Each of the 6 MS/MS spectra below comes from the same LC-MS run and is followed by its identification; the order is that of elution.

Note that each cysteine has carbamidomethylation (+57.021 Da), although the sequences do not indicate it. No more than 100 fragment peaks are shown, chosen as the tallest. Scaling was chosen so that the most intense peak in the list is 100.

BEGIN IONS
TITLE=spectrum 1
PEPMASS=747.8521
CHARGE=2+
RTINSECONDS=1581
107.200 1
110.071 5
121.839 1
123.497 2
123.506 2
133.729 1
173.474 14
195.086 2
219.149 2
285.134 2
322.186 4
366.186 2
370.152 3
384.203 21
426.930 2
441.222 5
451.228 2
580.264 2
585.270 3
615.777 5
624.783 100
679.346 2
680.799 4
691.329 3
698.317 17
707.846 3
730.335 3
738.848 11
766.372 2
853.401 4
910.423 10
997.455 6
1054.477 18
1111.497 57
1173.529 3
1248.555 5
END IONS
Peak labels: 624.78 (y12^2); 1111.50 (y11); 384.20 (b3); 1054.48 (y10); 698.32 (y13^2); 738.85 (precursor-18^2); 910.42 (y8); 997.46 (y9); 1248.56 (y12); 110.07 (Imm-H); 441.22 (b4); 615.78 (y12-18^2); 853.40 (y7); 322.19 (y2); 585.27 (b6); 219.15 (a2); 195.09 (int HG); 285.13 (int FH); 451.23 (y3); 766.37 (y6); 580.26 (y4)
Leading candidate: VFHGGSGSSVEEFR
Match confidence: confident, 99%
Could also be: -
Modified residues: none | Monoisotopic mass: 1493.6899 Da | Neutral mass: 1493.690 Da | Cleavage: one end was not made by the enzyme

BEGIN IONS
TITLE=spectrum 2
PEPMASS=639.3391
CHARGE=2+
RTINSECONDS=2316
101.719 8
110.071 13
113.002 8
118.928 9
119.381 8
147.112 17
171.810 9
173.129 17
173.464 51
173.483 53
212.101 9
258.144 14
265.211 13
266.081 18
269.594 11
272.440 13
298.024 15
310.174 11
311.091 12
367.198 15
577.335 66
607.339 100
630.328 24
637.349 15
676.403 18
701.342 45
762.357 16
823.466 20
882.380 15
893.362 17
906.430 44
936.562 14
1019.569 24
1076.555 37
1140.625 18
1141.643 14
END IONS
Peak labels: 607.34 (precursor-64^2); 577.34 (y5); 701.34 (b6); 630.33 (precursor-18^2); 823.47 (y7); 1140.63 (y10); 676.40 (y6); 147.11 (y1); 637.35 (b6-64); 367.20 (y3); 936.56 (y8); 110.07 (Imm-H); 310.17 (y2)
Leading candidate: HGM[+15.9949]IFVPLGYK
Match confidence: confident, 99%
Could also be: -
Modified residues: oxidation on M3 | Monoisotopic mass: 1276.6638 Da | Protein: Ubiquitinated histone-like protein Uhp1 (obr1, B6K0X9) | Neutral mass: 1276.664 Da | Cleavage: one end was not made by the enzyme

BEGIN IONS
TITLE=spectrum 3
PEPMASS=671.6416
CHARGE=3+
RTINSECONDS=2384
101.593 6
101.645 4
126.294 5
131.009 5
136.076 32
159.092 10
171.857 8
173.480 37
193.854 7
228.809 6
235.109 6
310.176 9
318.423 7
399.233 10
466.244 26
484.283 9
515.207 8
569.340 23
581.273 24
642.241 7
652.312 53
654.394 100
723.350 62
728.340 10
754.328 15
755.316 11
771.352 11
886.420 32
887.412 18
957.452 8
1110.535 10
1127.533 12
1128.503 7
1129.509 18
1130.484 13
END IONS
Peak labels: 723.35 (y7); 652.31 (y6); 136.08 (Imm-Y); 886.42 (y8); 466.24 (y4); 581.27 (y5); 1129.51 (y11); 754.33 (b7-17); 1127.53 (b11); 771.35 (b7); 159.09 (Imm-W); 957.45 (y9); 235.11 (int AY)
Leading candidate: WVGNANELN[+0.9840]GAYAADGYAR
Match confidence: fairly confident, 90%
Could also be: -
Modified residues: deamidation on N9 | Monoisotopic mass: 2011.9024 Da | Neutral mass: 2011.903 Da

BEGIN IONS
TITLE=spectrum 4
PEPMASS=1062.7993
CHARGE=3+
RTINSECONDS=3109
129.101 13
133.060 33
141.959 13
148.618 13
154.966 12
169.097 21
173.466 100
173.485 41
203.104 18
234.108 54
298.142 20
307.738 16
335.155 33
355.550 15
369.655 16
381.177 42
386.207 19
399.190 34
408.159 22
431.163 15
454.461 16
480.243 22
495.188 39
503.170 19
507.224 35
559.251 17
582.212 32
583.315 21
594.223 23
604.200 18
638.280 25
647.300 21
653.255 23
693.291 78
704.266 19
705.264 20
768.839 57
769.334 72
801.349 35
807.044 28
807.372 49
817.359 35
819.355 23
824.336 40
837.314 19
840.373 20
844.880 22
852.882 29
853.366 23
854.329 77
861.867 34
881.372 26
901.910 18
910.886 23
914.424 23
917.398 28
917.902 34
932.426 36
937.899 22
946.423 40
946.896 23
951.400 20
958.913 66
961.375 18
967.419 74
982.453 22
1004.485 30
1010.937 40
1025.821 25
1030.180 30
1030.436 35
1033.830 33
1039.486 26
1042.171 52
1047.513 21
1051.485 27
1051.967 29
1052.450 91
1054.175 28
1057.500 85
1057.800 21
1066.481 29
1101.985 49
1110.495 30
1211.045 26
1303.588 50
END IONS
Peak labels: 1052.45 (b19-17^2); 693.29 (b6); 854.33 (y8); 967.42 (y9); 234.11 (y2); 1101.99 (b20-17^2); 824.34 (b7); 495.19 (y4); 817.36 (b8-64); 507.22 (int PM[+15.9949]YV); 861.87 (b15^2); 399.19 (int PAET); 335.16 (y3); 133.06 (y1); 582.21 (y5); 1110.50 (b20^2); 1066.48 (y10); 594.22 (b5); 653.26 (y6); 853.37 (b15-17^2); 408.16 (int PM[+15.9949]Y); 298.14 (int PAE); 837.31 (y8-17); 431.16 (b4)
Leading candidate: DAPM[+15.9949]YVMGVNHTEFNPAETVISNASCTTN
Match confidence: confident, 99%
Could also be: -
Modified residues: oxidation on M4 | Monoisotopic mass: 3185.3740 Da | Neutral mass: 3185.376 Da | Cleavage: one end was not made by the enzyme

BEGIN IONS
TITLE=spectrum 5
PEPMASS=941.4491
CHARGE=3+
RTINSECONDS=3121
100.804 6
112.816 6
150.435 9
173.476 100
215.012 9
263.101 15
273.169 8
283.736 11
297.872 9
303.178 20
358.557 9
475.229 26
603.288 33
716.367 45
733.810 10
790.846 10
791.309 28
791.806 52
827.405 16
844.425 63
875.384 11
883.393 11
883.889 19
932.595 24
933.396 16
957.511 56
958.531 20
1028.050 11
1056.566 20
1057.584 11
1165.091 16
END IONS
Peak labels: 844.43 (y7); 957.51 (y8); 716.37 (y6); 603.29 (y5); 475.23 (y4); 303.18 (y2); 1056.57 (y9); 883.89 (b16^2 iso1); 827.41 (y7-17); 263.10 (b2); 883.39 (b16^2); 1028.05 (y18^2); 733.81 (b13^2)
Leading candidate: DFACN[+0.9840]GTIVKDDELGEVIQLQGDQR as its M+1 isotope
Match confidence: fairly confident, 90%
Could also be: -
Modified residues: deamidation on N5 | Monoisotopic mass: 2820.3236 Da | Protein: Translation initiation factor eIF1 (sui1, B6JZS8) | Neutral mass: 2821.325 Da (M+1 peak)

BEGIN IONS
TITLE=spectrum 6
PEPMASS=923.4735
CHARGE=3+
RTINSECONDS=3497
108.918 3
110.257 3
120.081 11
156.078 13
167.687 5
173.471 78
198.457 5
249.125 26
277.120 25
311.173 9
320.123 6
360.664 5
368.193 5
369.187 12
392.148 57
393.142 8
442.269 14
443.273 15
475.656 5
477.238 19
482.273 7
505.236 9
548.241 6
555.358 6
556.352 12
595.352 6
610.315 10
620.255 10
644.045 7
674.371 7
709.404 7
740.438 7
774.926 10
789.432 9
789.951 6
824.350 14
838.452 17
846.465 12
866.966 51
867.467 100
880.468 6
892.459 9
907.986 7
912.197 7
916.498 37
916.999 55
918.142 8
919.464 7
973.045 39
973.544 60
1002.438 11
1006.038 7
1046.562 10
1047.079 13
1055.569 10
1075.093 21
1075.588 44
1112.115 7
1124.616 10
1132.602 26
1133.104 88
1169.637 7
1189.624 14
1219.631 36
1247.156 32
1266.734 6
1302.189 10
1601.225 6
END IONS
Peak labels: 867.47 (y16^2 iso1); 973.54 (y18^2 iso1); 392.15 (b3); 917.00 (y17^2 iso1); 866.97 (y16^2); 1075.59 (y20^2 iso1); 973.05 (y18^2); 916.50 (y17^2); 1219.63 (y10); 1132.60 (y21^2); 249.13 (a2); 277.12 (b2); 1075.09 (y20^2); 477.24 (a4); 838.45 (y15^2); 824.35 (b7); 156.08 (y1); 846.47 (y7); 369.19 (y3); 120.08 (Imm-F); 610.32 (y10^2); 1046.56 (y19^2); 620.26 (b5); 1302.19 (y24-18^2); 505.24 (b4); 482.27 (y4); 709.40 (y6); 674.37 (y11^2); 907.99 (y17-17^2); 320.12 (int DGF); 595.35 (y5)
Leading candidate: FEDIDGFLVGGASLKPEFHNIINVH
Match confidence: confident, 99%
Could also be: -
Modified residues: none | Monoisotopic mass: 2767.3970 Da | Protein: Triosephosphate isomerase (tpi1, B6K664) | Neutral mass: 2767.399 Da | Cleavage: one end was not made by the enzyme

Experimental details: Organism(s): Schizosaccharomyces japonicus. The protein sample was treated with trypsin for digestion. Fragmentation by HCD; spectra measured on Orbitrap Fusion.